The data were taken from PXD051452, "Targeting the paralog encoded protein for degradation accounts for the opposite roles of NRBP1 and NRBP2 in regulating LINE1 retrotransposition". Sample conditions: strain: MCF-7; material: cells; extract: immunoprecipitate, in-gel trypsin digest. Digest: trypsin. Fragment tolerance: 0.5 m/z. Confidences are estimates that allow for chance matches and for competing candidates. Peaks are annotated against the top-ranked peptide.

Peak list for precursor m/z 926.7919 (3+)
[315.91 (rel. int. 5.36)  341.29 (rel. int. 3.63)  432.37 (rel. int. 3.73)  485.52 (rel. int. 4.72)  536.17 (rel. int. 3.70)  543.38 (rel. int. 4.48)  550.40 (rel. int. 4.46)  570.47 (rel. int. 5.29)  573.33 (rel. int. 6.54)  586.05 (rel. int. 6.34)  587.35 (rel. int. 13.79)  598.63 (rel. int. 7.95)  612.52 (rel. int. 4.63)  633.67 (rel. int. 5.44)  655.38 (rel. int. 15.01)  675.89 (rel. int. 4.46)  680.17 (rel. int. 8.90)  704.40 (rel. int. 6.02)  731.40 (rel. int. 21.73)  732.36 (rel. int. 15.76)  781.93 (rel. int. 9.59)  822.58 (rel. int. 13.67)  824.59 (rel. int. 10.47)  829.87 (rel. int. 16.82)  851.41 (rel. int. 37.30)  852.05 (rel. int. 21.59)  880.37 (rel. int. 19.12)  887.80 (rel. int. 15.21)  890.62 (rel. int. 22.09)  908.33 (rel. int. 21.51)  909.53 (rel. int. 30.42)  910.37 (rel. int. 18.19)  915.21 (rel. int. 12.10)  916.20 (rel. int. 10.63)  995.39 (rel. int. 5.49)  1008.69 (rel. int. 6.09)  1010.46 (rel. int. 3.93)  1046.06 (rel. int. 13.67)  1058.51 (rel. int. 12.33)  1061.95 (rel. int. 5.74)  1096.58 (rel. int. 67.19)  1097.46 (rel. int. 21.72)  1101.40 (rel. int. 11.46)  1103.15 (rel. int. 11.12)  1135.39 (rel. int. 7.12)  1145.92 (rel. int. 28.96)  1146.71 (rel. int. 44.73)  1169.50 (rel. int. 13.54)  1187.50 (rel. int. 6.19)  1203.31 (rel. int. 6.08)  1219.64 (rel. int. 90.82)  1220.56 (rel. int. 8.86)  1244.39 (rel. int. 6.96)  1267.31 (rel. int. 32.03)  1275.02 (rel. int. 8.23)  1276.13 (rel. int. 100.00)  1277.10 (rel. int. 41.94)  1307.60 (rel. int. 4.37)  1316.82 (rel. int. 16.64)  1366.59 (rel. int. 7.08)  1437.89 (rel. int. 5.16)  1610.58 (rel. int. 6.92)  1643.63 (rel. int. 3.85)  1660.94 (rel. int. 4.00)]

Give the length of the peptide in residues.
Length: 26 residues.

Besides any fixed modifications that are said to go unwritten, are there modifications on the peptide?
Yes. The peptide carries the following: oxidation on M4.

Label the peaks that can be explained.
341.29 = b_3, 570.47 = b_5-NH3, 586.05 = y_12++, 587.35 = b_5, 655.38 = y_7, 731.40 = b_13++ or y_21+++, 851.41 = y_24+++, 880.37 = y_17++, 890.62 = b_8, 1046.06 = y_20++, 1096.58 = y_21++, 1145.92 = y_22++, 1203.31 = b_22++, 1219.64 = b_11 or y_23++, 1267.31 = b_24++, 1276.13 = y_24++, 1307.60 = b_25-H2O++, 1316.82 = b_25++

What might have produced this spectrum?
VQLM[Oxidation]VTDSELSNQFSIDTVGSHGAVK (99%)

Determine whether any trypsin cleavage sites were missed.
Zero.

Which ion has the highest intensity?
The peak at m/z 1276.13 is y_24++: the last 24 residues (LMVTDSELSNQFSIDTVGSHGAVK), charge 2+.

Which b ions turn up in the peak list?
b3, b5, b8, b22, b24 and b25.

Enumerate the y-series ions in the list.
y7, y12, y17, y20, y21, y22 and y24.